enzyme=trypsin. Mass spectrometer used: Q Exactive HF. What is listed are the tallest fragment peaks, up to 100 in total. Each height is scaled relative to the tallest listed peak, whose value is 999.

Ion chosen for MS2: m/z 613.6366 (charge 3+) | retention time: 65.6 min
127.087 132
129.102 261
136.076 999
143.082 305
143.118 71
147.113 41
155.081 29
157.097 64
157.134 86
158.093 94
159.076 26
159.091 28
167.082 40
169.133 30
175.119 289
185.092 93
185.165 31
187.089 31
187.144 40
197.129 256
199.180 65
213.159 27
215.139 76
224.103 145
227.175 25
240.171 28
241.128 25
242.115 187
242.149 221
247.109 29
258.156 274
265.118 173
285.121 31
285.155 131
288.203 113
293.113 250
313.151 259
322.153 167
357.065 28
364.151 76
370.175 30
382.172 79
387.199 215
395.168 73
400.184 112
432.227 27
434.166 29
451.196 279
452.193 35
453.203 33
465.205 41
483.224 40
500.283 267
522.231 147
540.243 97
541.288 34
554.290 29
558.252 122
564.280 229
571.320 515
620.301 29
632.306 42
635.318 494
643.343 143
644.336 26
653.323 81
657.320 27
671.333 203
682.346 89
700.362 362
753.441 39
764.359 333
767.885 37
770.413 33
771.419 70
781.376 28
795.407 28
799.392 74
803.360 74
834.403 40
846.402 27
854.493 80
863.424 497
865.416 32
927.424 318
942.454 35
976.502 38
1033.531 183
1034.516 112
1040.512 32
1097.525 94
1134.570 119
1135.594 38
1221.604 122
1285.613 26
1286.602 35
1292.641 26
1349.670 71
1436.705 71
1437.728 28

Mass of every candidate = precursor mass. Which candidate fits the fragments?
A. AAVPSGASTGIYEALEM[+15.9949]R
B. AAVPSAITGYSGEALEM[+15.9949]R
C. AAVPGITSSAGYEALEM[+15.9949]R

AAVPSGASTGIYEALEM[+15.9949]R (A). Looking at matched b and y ions, we get 14 for A, 9 for B and 10 for C.

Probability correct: 99%
Peak assignments:
136.076,immonium Y
143.082,b2
158.093,y1-17
175.119,y1
224.103,int(PSG-18)
242.115,int(PSG)
242.149,b3
258.156,y2-64
313.151,int(PSGA)
322.153,y2
364.151,int(YEA)
387.199,y3-64
400.184,int(PSGAS)
434.166,y3-17
451.196,y3
500.283,y4-64
554.290,b7
564.280,y4
571.320,y5-64
635.318,y5
700.362,y6-64
764.359,y6
781.376,b10-18
799.392,b10
863.424,y7-64
927.424,y7
976.502,y8-64
1033.531,y9-64
1040.512,y8
1097.525,y9
1134.570,y10-64
1221.604,y11-64
1285.613,y11
1292.641,y12-64
1349.670,y13-64
1436.705,y14-64